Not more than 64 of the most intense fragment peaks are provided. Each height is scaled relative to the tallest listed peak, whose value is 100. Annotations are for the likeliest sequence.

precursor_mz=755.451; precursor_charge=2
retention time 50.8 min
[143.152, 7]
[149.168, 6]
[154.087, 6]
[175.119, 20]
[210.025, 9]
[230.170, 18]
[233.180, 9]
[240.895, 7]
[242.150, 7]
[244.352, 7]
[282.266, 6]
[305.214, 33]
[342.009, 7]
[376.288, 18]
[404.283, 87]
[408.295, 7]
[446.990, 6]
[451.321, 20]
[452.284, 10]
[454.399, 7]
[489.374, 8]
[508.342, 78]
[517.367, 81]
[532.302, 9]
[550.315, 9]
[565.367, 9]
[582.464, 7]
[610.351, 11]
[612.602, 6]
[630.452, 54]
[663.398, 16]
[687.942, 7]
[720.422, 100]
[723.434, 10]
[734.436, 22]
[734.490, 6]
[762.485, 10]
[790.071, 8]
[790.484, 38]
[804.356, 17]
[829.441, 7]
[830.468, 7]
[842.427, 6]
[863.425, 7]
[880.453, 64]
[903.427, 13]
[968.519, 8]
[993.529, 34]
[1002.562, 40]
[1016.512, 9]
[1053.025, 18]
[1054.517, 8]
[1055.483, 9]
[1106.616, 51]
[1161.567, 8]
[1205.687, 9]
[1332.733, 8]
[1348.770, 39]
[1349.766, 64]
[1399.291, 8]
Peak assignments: 451.321 [y_1 +K[+304.2071]], 508.342 [y_2 +G], 720.422 [y_4 +PD], 880.453 [y_5 +C[+57.0215]], 993.529 [y_6 +I], 1106.616 [y_7 +L], 404.283 [b_1 +[+304.2071]-V], 517.367 [b_2 +L], 630.452 [b_3 +I], 790.484 [b_4 +C[+57.0215]], 1002.562 [b_6 +PD], 863.425 [y_5-NH3], 376.288 [a_1], 489.374 [a_2], 762.485 [a_4], 305.214 [intact tag]
Leading candidate: [+304.2071]-VLIC[+57.0215]PDGK[+304.2071]
Conf.: 0.99
Molecular formula: C55[13C]14H118N12[15N]4O18S
Calculated mass: 1508.8882 Da
Intensity explained: 59%
Backbone bonds with an ion: 6 of 7
Source protein: Isocitrate dehydrogenase [NADP] cytoplasmic (Idh1, O88844)
Position in protein: 294-301
Organism: Mus musculus
Observed mass: 1508.887 Da
Peptide ends: one end was not made by the enzyme
Order taken from the database: P5-D6

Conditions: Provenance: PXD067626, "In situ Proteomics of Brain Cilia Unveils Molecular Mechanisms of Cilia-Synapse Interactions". Sample from Mus musculus. Proteins were digested with trypsin. MS2 fragmentation method: HCD.